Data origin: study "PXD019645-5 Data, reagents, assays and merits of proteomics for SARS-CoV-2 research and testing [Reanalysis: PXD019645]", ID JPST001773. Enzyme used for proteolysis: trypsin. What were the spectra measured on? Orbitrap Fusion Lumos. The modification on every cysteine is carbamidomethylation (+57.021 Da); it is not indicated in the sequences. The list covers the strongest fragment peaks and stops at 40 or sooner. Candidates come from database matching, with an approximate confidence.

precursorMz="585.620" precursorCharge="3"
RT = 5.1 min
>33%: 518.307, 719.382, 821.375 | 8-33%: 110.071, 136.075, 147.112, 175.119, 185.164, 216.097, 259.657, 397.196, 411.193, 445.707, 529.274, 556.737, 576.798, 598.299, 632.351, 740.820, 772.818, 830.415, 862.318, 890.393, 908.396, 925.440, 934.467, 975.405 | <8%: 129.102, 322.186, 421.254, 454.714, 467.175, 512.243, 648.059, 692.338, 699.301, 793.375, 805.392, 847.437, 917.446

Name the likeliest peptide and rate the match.
KREDYESQSNPVFR [0.99]

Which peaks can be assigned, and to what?
175.119	y1
322.186	y2
421.254	y3
518.307	y4
259.657	y4++
632.351	y5
719.382	y6
847.437	y7
934.467	y8
529.274	b4
692.338	b5
821.375	b6
411.193	b6++
908.396	b7
454.714	b7++
830.415	y7-NH3
917.446	y8-NH3
512.243	b4-NH3
890.393	b7-H2O
445.707	b7-H2O++
216.097	internal SQ
136.075	Y immonium

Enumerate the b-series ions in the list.
b4, b5, b6 and b7.